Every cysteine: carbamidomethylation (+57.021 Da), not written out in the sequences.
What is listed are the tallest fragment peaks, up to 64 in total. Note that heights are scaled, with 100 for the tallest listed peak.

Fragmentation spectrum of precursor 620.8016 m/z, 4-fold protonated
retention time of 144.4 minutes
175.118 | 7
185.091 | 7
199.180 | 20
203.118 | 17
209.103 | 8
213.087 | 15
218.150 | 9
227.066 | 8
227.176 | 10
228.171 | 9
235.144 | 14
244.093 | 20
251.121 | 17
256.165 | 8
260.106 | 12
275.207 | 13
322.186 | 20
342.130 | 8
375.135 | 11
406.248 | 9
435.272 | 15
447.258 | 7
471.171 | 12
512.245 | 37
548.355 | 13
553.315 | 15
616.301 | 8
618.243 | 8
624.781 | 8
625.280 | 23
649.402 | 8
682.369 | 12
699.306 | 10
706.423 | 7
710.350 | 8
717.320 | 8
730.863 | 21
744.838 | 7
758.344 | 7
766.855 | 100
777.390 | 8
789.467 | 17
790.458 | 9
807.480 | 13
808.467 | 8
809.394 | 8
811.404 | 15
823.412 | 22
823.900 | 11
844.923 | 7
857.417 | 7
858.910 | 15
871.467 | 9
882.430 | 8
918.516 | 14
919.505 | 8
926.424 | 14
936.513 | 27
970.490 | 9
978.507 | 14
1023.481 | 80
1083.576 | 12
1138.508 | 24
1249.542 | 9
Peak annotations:
y2 +KK	275.21
y3 +M	406.25
y4 +F	553.32
y6 +EE	811.40
y7 +D	926.42
y8 +P	1023.48
y8 2+	512.25
y9 +D	1138.51
y11 2+ +MQ	699.31
b2 +IL	227.18
b4 +AH	435.27
b5 +L	548.36
b6 +T	649.40
b7 +G	706.42
b9 +TE	936.51
b10 +F	1083.58
y10-NH3	1249.54
y10-H2O 2+	624.78
b8-H2O	789.47
a2	199.18
parent-H2O 4+	616.30
DP-CO internal	185.09
AH internal	209.10
DP internal	213.09
QD internal	244.09
MQ internal	260.11
LAH internal	322.19
PDE internal	342.13
MQD internal	375.14
PDEE internal	471.17
PDEEF internal	618.24
Possible identities:
* ILAHLTGTEFMQDPDEEFMKK	99%
Modifications: none
Calculated monoisotopic mass: 2479.1763 Da
Precursor mass error: +0.4 ppm
Share of listed intensity explained: 52%
Cleavages seen: 14 of 20
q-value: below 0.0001
From protein: PDZ and LIM domain protein 7 (Pdlim7, Q3TJD7)
Taxon: Mus musculus

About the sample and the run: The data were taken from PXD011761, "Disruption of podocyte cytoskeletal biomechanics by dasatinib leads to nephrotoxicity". The material is from Mus musculus. The study asks how the kinase inhibitor dasatinib injures kidney podocytes and causes glomerular toxicity. Differentiated, conditionally immortalized mouse podocytes were treated for 1 h with 2 µM dasatinib or DMSO vehicle (3 replicates each). Tyrosine-phosphorylated proteins were enriched and quantified by label-free spectral counting. Conditions of this sample: strain: conditionally immortalized mouse podocyte line; material: differentiated podocytes (cultured cells); treatment: dasatinib; dose: 2 µM; time: 1 h treatment; extract: phosphotyrosine immunoprecipitation, in-gel trypsin digest. The peptides result from digestion with trypsin. Source instrument: Q Exactive.